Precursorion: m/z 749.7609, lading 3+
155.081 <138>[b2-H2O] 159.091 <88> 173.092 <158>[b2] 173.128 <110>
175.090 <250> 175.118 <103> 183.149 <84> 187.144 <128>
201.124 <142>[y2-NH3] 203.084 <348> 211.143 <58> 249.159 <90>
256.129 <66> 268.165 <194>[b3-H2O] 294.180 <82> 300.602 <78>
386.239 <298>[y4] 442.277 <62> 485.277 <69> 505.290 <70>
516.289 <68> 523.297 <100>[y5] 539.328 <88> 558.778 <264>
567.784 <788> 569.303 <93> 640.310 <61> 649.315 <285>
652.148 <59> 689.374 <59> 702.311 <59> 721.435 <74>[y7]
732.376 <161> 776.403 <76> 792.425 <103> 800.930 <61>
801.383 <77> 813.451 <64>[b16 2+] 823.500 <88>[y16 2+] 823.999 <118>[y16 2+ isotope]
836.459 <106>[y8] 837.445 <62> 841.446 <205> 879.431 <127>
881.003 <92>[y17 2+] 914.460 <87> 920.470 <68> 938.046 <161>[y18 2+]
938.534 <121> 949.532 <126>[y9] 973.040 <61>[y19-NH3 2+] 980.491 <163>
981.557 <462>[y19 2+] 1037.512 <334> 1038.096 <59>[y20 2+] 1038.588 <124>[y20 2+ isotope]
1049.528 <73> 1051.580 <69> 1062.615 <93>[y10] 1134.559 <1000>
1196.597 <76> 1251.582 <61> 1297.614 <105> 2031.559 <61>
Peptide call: ATISNDGATILKLLDVVHPAAK, very strong
Theoretical neutral mass: 2246.2634 Da
Bonds covered: 12 of 21
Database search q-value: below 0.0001
Protein's organism: Homo sapiens
Measured neutral mass: 2246.261 Da
Residues whose order the peaks leave open: A1-T2, G7-K12, P19-K22
Further peaks fit a co-eluting peptide: AMYPGTFYFQFK, 2+, precursor 750.36. Ions: b2 at 203.084, y2 at 294.180, y4 at 569.303, y6 at 879.431, y7 at 980.491, y8 at 1037.512, y9 at 1134.559, y10 at 1297.614

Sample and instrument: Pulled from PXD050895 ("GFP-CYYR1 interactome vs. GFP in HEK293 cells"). The sample comes from Homo sapiens. Conditions of this sample: strain: HEK293; material: cell lysate; extract: GFP-Trap affinity pull-down. Protease used: trypsin. MS/MS on Q Exactive HF-X, fragmentation by HCD.